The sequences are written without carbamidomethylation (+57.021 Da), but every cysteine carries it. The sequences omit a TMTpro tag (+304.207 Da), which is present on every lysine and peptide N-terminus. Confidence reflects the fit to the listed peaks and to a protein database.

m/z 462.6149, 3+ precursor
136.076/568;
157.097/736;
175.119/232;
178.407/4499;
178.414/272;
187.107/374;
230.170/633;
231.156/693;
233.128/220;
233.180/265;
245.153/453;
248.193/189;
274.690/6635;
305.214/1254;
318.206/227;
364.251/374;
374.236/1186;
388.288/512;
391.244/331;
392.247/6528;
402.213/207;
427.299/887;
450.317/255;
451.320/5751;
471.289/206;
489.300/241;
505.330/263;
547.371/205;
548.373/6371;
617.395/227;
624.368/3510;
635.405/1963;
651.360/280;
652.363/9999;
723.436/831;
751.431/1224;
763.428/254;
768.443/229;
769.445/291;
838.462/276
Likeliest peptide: SPYVSPK [very high]
Modifications: only the fixed ones; Molecular formula: C52[13C]14H106N10[15N]4O17; Monoisotopic mass: 1384.8211 Da; Precursor error: +1.2 ppm; Backbone bonds with an ion: 6 of 6; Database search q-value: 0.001; Protein match: Transferrin receptor protein 1 (TFRC, P02786); Protein's organism: Homo sapiens; Residues whose order the peaks leave open: none
Matched peaks:
136.076/568 = Imm-Y;
157.097/736 = ?;
175.119/232 = ?;
178.407/4499 = ?;
178.414/272 = ?;
187.107/374 = int VS;
230.170/633 = ?;
231.156/693 = ?;
233.128/220 = ?;
233.180/265 = ?;
245.153/453 = ?;
248.193/189 = ?;
274.690/6635 = y2++;
305.214/1254 = cleaved tag;
318.206/227 = y3++;
364.251/374 = a1;
374.236/1186 = ?;
388.288/512 = ?;
391.244/331 = ?;
392.247/6528 = b1;
402.213/207 = ?;
427.299/887 = ?;
450.317/255 = ?;
451.320/5751 = y1;
471.289/206 = b2-H2O;
489.300/241 = b2;
505.330/263 = ?;
547.371/205 = ?;
548.373/6371 = y2;
617.395/227 = y3-H2O;
624.368/3510 = a3;
635.405/1963 = y3;
651.360/280 = ?;
652.363/9999 = b3;
723.436/831 = a4;
751.431/1224 = b4;
763.428/254 = ?;
768.443/229 = ?;
769.445/291 = ?;
838.462/276 = b5

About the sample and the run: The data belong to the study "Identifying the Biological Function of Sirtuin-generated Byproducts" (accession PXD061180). Origin (species): Homo sapiens. Sample details: strain: HCT116; material: cell lysate; extract: soluble fraction after 48-58 °C heat gradient; multiplexed treatments: water control, O-acetyl-ADP-ribose, ADP-ribose, nicotinamide, NAD, AMP (1 mM each). Protease for the digest: trypsin. Acquisition details: instrument Orbitrap Fusion Lumos, fragmentation HCD.